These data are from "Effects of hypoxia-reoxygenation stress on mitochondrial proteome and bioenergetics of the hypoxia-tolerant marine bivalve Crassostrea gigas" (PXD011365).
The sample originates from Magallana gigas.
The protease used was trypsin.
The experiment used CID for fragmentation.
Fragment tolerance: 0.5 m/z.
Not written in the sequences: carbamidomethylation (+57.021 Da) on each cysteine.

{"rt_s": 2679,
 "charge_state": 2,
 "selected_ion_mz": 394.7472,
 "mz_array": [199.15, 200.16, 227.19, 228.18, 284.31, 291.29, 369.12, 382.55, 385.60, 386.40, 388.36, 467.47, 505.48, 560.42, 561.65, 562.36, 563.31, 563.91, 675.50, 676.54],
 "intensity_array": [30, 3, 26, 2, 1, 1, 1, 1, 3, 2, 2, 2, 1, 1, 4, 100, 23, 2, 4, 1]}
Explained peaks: 291.29: y_3 +GSK, 562.36: y_6 +GLT, 675.50: y_7 +I, 227.19: b_2 +II, 199.15: a_2, 563.31: y_6 isotope, 676.54: y_7 isotope
Call: IIGLTGSK
Certainty: 99%
Mods: none | Share of listed intensity explained: 88% | Cleavages seen: 3 of 7 | Measured neutral mass: 787.480 Da